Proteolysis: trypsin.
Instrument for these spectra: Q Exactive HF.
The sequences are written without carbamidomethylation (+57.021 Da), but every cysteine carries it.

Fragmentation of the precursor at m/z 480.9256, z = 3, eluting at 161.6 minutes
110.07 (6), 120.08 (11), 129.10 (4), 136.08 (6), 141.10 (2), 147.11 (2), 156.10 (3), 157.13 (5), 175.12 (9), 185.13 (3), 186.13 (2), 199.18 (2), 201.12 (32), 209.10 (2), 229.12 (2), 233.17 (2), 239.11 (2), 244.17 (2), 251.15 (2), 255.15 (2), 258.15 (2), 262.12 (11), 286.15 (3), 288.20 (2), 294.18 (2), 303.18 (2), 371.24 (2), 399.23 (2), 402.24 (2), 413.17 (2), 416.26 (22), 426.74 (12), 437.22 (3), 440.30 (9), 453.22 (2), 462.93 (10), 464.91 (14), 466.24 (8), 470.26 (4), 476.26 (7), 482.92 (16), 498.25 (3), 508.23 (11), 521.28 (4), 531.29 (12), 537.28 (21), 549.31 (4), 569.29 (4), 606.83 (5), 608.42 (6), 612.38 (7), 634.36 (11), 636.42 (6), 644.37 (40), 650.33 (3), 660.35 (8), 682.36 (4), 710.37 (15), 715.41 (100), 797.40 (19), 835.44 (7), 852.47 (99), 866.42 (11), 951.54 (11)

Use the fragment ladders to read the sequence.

The precursor at m/z 480.9256, charge 3+, has a neutral mass of 1439.755 Da.

y series read C-terminus first; origin at water plus a proton (19.018):
y1 175.12: +156.10 = R
y2 303.18: +128.06 = Q
y3 416.26: +113.08 = L/I
y4 531.29: +115.03 = D
y5 644.37: +113.08 = L/I
y6 715.41: +71.04 = A
y7 852.47: +137.06 = H
y8 951.54: +99.07 = V
Spacing between the final y ion and MH+: 489.22 = a gap, left open

b fragments, read from the N-terminus, starting with one proton (1.007):
b2 229.12: +228.11 = a gap that may be D + L/I, or E + V, or M + P (this step gives no order)
b? 797.40: +568.28 = a gap, left open

Joining the ladders at b 229.12 and y 951.54: 261.11 = a gap that may be F + N (this step gives no order)

Result: {228.11}{261.11}VHALDLQR, incomplete where a mass is shown. Leu and Ile weigh the same, so both are written L.

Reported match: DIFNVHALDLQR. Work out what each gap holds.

The gap of 228.11 is DI, calculated 228.111.
The gap of 261.11 is FN, calculated 261.111.
Whole peptide: calculated 1439.752 Da, measured 1439.755.

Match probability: 99%
Assigned peaks: 110.07 -> immonium H; 120.08 -> immonium F; 157.13 -> AL-CO internal; 175.12 -> y1; 185.13 -> AL internal; 201.12 -> a2; 209.10 -> HA internal; 229.12 -> b2; 262.12 -> FN internal; 286.15 -> y2-NH3; 303.18 -> y2; 399.23 -> y3-NH3; 416.26 -> y3; 426.74 -> y7^2; 531.29 -> y4; 606.83 -> y10^2; 644.37 -> y5; 715.41 -> y6; 797.40 -> b7; 835.44 -> y7-NH3; 852.47 -> y7; 951.54 -> y8